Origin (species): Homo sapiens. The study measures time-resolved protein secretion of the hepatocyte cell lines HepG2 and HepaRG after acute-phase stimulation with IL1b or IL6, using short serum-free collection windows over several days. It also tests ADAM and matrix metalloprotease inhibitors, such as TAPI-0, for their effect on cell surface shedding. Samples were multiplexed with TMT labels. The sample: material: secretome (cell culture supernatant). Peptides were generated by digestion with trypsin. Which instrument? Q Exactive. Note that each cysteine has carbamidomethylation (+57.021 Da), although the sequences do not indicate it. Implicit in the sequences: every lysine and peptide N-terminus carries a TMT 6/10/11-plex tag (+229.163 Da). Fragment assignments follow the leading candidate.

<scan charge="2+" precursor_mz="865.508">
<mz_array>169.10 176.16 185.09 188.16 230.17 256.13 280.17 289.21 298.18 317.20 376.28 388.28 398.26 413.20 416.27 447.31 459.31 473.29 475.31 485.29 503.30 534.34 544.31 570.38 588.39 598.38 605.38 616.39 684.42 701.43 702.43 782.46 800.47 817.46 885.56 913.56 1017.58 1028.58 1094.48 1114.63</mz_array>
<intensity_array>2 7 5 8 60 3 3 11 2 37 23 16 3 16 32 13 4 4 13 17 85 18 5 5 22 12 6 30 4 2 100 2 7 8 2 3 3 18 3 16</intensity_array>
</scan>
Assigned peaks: 169.10 internal-PA; 185.09 internal-PS; 230.17 tag ion; 256.13 internal-PAS; 280.17 internal-SLP-18; 289.21 a1; 298.18 internal-SLP; 317.20 b1; 376.28 y1; 388.28 a2; 398.26 b2-18; 413.20 internal-PSLD; 416.27 b2; 447.31 y2; 475.31 a3; 485.29 b3-18; 503.30 b3; 534.34 y3; 588.39 a4; 598.38 b4-18; 605.38 y4; 616.39 b4; 684.42 y5-18; 702.43 y5; 782.46 b6-18; 800.47 b6; 817.46 y6; 885.56 a7; 913.56 b7; 1017.58 y8; 1028.58 b8; 1114.63 y9
Best match: SVSLPSLDPASAK 99%
Formula: C71[13C]8H134N16[15N]2O24; Theoretical neutral mass: 1729.0027 Da; Matched intensity: 94%; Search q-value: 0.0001; Stretches of unproven order: none